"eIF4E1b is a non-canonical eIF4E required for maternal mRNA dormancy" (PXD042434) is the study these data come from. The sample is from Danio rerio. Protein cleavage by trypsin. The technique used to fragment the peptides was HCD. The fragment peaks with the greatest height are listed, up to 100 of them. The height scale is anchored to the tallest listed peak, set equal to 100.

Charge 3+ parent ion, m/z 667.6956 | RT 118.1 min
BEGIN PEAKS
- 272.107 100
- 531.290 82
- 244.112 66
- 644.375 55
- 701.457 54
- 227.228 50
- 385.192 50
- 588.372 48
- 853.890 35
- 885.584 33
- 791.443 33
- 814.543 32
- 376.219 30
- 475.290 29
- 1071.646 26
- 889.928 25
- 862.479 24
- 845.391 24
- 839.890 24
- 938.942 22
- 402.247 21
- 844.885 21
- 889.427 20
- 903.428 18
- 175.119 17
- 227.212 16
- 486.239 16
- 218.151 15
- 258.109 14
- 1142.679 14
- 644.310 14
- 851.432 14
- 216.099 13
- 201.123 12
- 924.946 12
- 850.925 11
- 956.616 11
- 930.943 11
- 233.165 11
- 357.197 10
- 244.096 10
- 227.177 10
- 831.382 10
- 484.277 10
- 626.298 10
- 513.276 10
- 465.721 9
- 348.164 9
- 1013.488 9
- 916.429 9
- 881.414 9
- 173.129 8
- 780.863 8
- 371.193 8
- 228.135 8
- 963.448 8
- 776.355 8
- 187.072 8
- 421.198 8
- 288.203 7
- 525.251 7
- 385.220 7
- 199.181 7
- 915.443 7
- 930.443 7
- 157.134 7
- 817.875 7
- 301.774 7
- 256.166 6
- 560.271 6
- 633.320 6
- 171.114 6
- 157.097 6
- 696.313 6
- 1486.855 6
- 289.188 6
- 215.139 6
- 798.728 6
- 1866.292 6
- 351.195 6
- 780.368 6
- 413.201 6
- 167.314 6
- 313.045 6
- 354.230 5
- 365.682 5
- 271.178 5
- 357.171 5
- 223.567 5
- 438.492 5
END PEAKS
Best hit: (+26)-NMITGTSQADAALLIVSAAK - very likely
Mods: an acetaldehyde adduct on the N-terminus
Precursor mass error: +1.9 ppm
Share of listed intensity explained: 42%
Cleavages seen: 15 of 19
Order taken from the database: N1-M2, G5-T6, S7-Q8, A19-K20
Assigned peaks:
y2: 218.15
y3: 289.19
y4: 376.22
y5: 475.29
y6: 588.37
y7: 701.46
y8: 814.54
y9: 885.58
y10: 956.62
y11: 1071.65
y12: 1142.68
b2: 272.11
b3: 385.19
b4: 486.24
b6: 644.31
b9: 930.44
y2-NH3: 201.12
y3-H2O: 271.18
b5-H2O: 525.25
b6-H2O: 626.30
a2: 244.11
a3: 357.20
int AAL: 256.17
int ADA: 258.11
int DAAL: 371.19